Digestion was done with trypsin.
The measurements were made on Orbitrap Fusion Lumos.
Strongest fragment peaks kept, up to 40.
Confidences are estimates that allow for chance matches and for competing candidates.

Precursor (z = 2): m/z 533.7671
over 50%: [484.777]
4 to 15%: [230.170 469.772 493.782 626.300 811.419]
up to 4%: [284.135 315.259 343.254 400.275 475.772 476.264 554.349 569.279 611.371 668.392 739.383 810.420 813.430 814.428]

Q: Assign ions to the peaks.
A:
- cleaved tag, 230.170
- a1, 315.259
- b1, 343.254
- b2, 400.275
- precursor-H3PO4(2+), 484.777
- b4, 554.349
- y7-H3PO4, 569.279
- b5, 611.371
- y8-H3PO4, 626.300
- b6, 668.392

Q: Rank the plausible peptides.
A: (+229.16)-LGPGGGGS(+79.97)R [99%]

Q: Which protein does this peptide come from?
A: Transmembrane protein 11, mitochondrial (Tmem11, Q8BK08), residues 9 to 17.

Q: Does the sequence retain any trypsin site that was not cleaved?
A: No missed cleavages.

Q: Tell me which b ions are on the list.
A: b1, b2, b4, b5 and b6.

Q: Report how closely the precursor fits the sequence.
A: Compared with the calculated m/z (533.7658), the error amounts to +2.4 ppm.